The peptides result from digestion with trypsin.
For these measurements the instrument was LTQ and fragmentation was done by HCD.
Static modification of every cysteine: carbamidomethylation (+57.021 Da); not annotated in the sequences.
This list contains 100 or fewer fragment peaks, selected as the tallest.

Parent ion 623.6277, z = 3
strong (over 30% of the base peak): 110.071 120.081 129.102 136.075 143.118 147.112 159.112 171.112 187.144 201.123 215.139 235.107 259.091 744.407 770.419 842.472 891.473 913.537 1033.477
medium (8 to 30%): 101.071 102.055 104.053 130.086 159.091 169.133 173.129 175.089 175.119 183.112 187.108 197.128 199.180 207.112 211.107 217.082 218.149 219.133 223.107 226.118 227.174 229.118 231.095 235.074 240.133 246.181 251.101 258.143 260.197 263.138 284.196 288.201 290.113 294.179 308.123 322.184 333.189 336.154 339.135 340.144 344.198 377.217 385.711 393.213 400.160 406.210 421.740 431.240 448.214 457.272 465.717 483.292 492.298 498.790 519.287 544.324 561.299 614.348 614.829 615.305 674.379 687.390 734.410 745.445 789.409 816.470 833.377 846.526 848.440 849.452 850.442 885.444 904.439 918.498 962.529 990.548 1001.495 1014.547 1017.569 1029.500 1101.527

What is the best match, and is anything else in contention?
LGSYLSM(ox)SEDPEIHFK (secure)

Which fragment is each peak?
imm(E): 102.055
imm(M): 104.053
imm(H): 110.071
imm(F): 120.081
y_1-H2O: 129.102
y_1-NH3: 130.086
imm(Y): 136.075
a_2: 143.118
y_1: 147.112
b_2: 171.112
b_3-H2O: 240.133
b_3: 258.143
internal GSY-H2O: 290.113
y_2: 294.179
internal GSY: 308.123
y_6++: 385.711
y_3: 431.240
y_4: 544.324
y_6: 770.419
y_7: 885.444
y_9: 1101.527

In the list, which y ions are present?
y1, y2, y3, y4, y6, y7 and y9.

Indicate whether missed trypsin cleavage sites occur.
No.